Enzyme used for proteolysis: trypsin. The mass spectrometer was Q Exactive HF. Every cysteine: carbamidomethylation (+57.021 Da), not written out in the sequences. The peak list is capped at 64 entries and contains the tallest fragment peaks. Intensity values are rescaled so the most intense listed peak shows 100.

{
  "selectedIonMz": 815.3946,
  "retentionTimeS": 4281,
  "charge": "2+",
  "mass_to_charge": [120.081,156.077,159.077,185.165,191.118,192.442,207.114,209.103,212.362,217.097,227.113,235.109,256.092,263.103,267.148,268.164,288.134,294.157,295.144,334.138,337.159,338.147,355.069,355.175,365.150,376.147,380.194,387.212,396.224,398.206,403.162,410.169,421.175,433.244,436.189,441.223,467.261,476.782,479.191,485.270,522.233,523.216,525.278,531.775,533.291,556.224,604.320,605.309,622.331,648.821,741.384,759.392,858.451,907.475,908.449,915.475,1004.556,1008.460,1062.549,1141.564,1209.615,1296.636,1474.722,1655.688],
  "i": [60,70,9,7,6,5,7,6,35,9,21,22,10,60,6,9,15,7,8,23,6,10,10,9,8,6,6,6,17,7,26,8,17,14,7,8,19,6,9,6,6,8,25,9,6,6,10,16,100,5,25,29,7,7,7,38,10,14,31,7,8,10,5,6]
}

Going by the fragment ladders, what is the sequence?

The precursor at m/z 815.3946 with charge 2+ has a neutral mass of 1628.775 Da.

In the y series, reading runs from the C-terminus and begins at water plus a proton (19.018):
y1 156.077: +137.059 = H
y2 227.113: +71.036 = A
y3 355.175: +128.062 = Q
y? 525.278: +170.103 = a gap, perhaps A + V, or G + L/I
y? 622.331: +97.053 = P
y? 759.392: +137.061 = H
y? 858.451: +99.059 = V
y? 915.475: +57.024 = G
y? 1062.549: +147.074 = F
y? 1209.615: +147.066 = F
y? 1296.636: +87.021 = S
Mass difference, last y ion to MH+: 333.15 = a gap, perhaps F + W

Stepping through the b ions from the N-terminus, beginning from a proton (1.007):
b2 263.103: +262.096 = a gap, perhaps D + F, or M + M
b3 334.138: +71.035 = A
b4 421.175: +87.037 = S
b? 1008.460: +587.285 = a gap (residues unknown)
b? 1474.722: +466.262 = a gap (residues unknown)
Between the last b ion and the whole peptide (MH+ - H2O): 137.05 = H

These steps get as far as <262.096>ASFFGVHP<170.103>QAH, leaving the gaps open.

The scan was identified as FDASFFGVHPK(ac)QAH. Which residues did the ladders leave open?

FD weighs 262.095, for the gap of 262.096.
K(ac) weighs 170.106, for the gap of 170.103.
The peptide's calculated mass is 1628.774 Da.

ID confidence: very high, 99%
Labelled peaks:
y1+ 156.077
y2+ 227.113
y3+ 355.175
y4+ 525.278
y5+ 622.331
y6+ 759.392
y7+ 858.451
y8+ 915.475
y9+ 1062.549
y9++ 531.775
y10+ 1209.615
y10++ 605.309
y11+ 1296.636
y11++ 648.821
b2+ 263.103
b3+ 334.138
b4+ 421.175
b9+ 1008.460
b13+ 1474.722
y2-H2O+ 209.103
y3-H2O+ 337.159
y3-NH3+ 338.147
b4-H2O+ 403.162
a2+ 235.109
int. AS 159.077
int. FF-CO 267.148
int. PK(ac) 268.164
int. GVH 294.157
int. FF 295.144
int. PK(ac)Q 396.224
int. FGVH 441.223
int. PK(ac)QA 467.261
Imm-F 120.081